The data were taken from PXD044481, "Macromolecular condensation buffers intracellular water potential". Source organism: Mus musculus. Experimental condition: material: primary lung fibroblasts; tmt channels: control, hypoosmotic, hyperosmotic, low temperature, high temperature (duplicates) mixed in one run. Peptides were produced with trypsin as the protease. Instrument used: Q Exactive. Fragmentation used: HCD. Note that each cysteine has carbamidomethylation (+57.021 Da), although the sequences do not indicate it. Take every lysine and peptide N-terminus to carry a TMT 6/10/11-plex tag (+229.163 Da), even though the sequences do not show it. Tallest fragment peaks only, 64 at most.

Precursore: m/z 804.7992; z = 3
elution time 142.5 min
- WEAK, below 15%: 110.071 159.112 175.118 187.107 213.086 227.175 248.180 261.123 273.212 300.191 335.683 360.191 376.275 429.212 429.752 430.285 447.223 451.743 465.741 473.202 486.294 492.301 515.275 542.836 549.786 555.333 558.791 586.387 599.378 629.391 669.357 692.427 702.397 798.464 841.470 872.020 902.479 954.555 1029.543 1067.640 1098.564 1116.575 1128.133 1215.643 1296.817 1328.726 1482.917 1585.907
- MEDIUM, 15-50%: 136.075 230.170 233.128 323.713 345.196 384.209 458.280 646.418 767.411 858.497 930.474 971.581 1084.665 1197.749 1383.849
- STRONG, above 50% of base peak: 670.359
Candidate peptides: {"DLPDPYVSVLLLPDKNR": "high, 99%"}
Modifications: only the fixed ones
Elemental formula: C105[13C]8H184N24[15N]2O31
Precursor error: -3.0 ppm
Intensity explained: 83%
Backbone bonds with an ion: 14 of 16
Source protein: Extended synaptotagmin-1 (Esyt1, Q3U7R1)
Measured neutral mass: 2411.376 Da
Fragment ions:
136.075  imm Y
159.112  int(VS-CO)
175.118  y1
187.107  int(VS)
213.086  int(PD)
227.175  int(LL)
230.170  intact tag
233.128  int(PY-CO)
261.123  int(PY)
300.191  int(SVL)
323.713  y3 2+
345.196  b1
360.191  int(PYV)
429.752  y5 2+
430.285  a2
447.223  int(PYVS)
458.280  b2
473.202  int(PDPY)
486.294  y6 2+
542.836  y7 2+
555.333  b3
599.378  y8 2+
629.391  y3-NH3
646.418  y3
670.359  b4
692.427  y10 2+
767.411  b5
841.470  y5-NH3
858.497  y5
872.020  y13 2+
902.479  a6
930.474  b6
954.555  y6-NH3
971.581  y6
1029.543  b7
1067.640  y7-NH3
1084.665  y7
1098.564  b8-H2O
1116.575  b8
1197.749  y8
1215.643  b9
1296.817  y9
1328.726  b10
1383.849  y10
1482.917  y11